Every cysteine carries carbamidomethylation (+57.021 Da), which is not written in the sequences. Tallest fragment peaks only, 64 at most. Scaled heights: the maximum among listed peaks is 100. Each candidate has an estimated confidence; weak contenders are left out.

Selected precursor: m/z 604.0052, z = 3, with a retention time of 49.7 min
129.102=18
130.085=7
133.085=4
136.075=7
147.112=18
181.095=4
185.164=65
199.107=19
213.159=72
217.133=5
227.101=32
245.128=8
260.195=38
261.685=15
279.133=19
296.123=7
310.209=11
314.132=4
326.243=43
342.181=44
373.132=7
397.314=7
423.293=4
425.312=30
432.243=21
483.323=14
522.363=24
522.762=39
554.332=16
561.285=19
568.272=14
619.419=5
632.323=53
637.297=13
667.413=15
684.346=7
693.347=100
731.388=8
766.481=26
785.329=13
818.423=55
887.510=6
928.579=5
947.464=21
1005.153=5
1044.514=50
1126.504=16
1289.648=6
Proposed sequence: IVIVPPFPESVAEGDLK
Confidence in the match: secure
Monoisotopic mass: 1808.9924 Da; Cleavages seen: 14 of 16; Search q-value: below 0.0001; Source protein: Dihydrolipoyllysine-residue succinyltransferase component of 2-oxoglutarate dehydrogenase complex, mitochondrial (NEZAVI_LOCUS3552, A0A9P0EA78); Organism: Nezara viridula; Residues whose order the peaks leave open: I1-V2, G14-D15
Ion assignments:
- y1 +K, 147.112
- y2 +L, 260.195
- y4 +GD, 432.243
- y5 +E, 561.285
- y6 +A, 632.323
- y7 +V, 731.388
- y8 +S, 818.423
- y9 +E, 947.464
- y10 +P, 1044.514
- y10^2, 522.762
- y13^2 +PPF, 693.347
- b2 +IV, 213.159
- b3 +I, 326.243
- b4 +V, 425.312
- b5 +P, 522.363
- b6 +P, 619.419
- b7 +F, 766.481
- y1-H2O, 129.102
- y1-NH3, 130.085
- y13-H2O^2, 684.346
- a2, 185.164
- a4, 397.314
- int(PE-CO), 199.107
- int(PF-CO), 217.133
- int(PE), 227.101
- int(PF), 245.128
- int(PES-H2O), 296.123
- int(IVP), 310.209
- int(PES), 314.132
- int(PPF), 342.181
- int(AEGD), 373.132
- int(PPFPE), 568.272

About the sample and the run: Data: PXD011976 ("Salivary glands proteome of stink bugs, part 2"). Sample: Nezara viridula. Sample details: material: salivary glands; sex and stage: mature female; extract: soluble protein extract, trypsin digest. enzyme=trypsin. Analysis was carried out on Q Exactive Plus.